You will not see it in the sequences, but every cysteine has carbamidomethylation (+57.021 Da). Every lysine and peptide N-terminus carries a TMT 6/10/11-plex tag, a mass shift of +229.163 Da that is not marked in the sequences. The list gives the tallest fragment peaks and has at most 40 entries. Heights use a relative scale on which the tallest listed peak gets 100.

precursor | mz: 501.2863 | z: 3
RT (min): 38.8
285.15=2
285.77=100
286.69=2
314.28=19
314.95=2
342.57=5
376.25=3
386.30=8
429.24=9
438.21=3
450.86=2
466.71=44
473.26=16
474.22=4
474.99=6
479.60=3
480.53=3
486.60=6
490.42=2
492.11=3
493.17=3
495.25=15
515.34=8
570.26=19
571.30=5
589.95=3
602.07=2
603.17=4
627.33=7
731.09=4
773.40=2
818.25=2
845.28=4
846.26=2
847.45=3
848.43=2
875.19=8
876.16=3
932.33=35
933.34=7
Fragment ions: 285.77 = y3++, 314.28 = y4++, 342.57 = y5++, 376.25 = y1+, 386.30 = y6++, 429.24 = b6-H2O++, 438.21 = b6++, 466.71 = b7++, 473.26 = y2+, 474.22 = y2+ iso1, 495.25 = p-H2O+++, 515.34 = b8++, 570.26 = y3+, 571.30 = y3+ iso1, 627.33 = y4+, 818.25 = b5+, 875.19 = b6+, 876.16 = b6+ iso1, 932.33 = b7+, 933.34 = b7+ iso1
Peptide: CIVESGGPPK (confidence 0.99)
Modifications: only the fixed ones
Formula: C60[13C]8H114N14[15N]2O19S
Calculated monoisotopic mass: 1500.8376 Da
Bond coverage: 6 of 9
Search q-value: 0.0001
Protein's organism: Mus musculus
Measured neutral mass: 1500.837 Da

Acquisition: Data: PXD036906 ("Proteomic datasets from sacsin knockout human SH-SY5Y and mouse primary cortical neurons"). Species sampled: Mus musculus. Peptides were produced with trypsin as the protease. The fragmentation method was CID. Fragment masses are of low resolution, good to about 0.5 m/z.